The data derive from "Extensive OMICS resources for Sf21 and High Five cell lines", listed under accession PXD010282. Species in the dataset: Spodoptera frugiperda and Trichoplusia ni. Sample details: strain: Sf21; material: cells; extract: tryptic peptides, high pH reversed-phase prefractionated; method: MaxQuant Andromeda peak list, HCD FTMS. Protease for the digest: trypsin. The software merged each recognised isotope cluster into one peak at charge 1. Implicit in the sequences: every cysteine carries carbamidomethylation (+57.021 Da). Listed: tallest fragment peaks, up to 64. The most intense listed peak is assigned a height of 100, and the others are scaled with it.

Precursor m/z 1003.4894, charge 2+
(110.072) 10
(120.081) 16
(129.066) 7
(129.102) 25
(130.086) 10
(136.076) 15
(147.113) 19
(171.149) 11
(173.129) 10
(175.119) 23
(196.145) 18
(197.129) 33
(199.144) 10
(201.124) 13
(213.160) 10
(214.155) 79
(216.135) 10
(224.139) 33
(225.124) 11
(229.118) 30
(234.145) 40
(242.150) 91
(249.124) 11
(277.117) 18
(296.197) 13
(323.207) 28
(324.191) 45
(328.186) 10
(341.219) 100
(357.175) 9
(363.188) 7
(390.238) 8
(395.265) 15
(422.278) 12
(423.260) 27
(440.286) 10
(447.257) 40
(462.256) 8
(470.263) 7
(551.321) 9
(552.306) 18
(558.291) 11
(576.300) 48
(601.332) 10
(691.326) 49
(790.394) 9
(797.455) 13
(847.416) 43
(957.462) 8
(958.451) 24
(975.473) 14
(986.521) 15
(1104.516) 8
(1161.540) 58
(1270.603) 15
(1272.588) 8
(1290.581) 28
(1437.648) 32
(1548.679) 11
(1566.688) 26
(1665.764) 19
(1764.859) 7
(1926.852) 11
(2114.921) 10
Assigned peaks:
b3	341.22
b2	242.15
a2	214.16
y12	1161.54
y7	691.33
y6	576.30
b3-NH3	324.19
y9	847.42
y5	447.26
y2	234.15
b2-H2O	224.14
y14	1437.65
internal VE	229.12
b3-H2O	323.21
y13	1290.58
b4-NH3	423.26
y15	1566.69
y1-H2O	129.10
y10-NH3	958.45
y1	147.11
y16	1665.76
internal EF	277.12
b5-NH3	552.31
Imm-F	120.08
y10	975.47
internal VE-CO	201.12
b4-H2O	422.28
y6-H2O	558.29
internal VV-CO	171.15
y15-H2O	1548.68
internal EF-CO	249.12
b2-NH3	225.12
y1-NH3	130.09
internal VVE	328.19
internal VV	199.14
internal LV	213.16
b4	440.29
y2-H2O	216.14
b5-H2O	551.32
y8	790.39
y4	390.24
y11	1104.52
y10-H2O	957.46
Best hit: QLVVEFEGEQGVDEGGVSK
Confidence in the match: near certain, 99%
Modifications: none
Chemical formula: C86H136N22O33
Theoretical neutral mass: 2004.9640 Da
Precursor mass error: +0.1 ppm
Explained intensity: 81%
Bond coverage: 16 of 18
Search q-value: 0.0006
Measured neutral mass: 2004.964 Da
Stretches of unproven order: Q1-L2, G16-V17